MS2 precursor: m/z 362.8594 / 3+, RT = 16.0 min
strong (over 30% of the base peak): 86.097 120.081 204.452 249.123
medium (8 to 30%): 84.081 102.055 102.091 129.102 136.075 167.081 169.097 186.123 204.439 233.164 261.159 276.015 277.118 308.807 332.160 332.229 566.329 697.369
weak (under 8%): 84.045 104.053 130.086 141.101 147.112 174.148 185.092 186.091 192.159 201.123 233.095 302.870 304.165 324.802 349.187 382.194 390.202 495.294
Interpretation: LFEMAYK[+57.0215]K (prob. 90%)
Elemental formula: C51H79N11O13S
Backbone bonds with an ion: 6 of 7
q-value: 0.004
Protein: Stress-70 protein, mitochondrial (Hspa9, P38647)
Protein positions: 647-654
Protein's organism: Mus musculus
Measured neutral mass: 1085.556 Da
Annotation: 147.112 = y1 +K, 332.229 = y2 +K[+57.0215], 495.294 = y3 +Y, 566.329 = y4 +A, 697.369 = y5 +M, 349.187 = y5^2+, 261.159 = b2 +LF, 390.202 = b3 +E, 129.102 = y1-H2O, 130.086 = y1-NH3, 233.164 = a2, 249.123 = int FE-CO, 277.118 = int FE, 84.045 = immonium E-H2O, 84.081 = immonium K-NH3, 86.097 = immonium L/I, 102.055 = immonium E, 104.053 = immonium M, 120.081 = immonium F, 136.075 = immonium Y

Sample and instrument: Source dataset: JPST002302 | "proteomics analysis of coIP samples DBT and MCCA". The analysed material came from Mus musculus. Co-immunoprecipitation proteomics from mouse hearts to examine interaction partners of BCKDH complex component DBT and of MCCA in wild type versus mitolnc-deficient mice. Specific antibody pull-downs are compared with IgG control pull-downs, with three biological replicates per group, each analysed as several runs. Proteolytic enzyme: trypsin. Acquisition details: instrument Q Exactive, fragmentation HCD.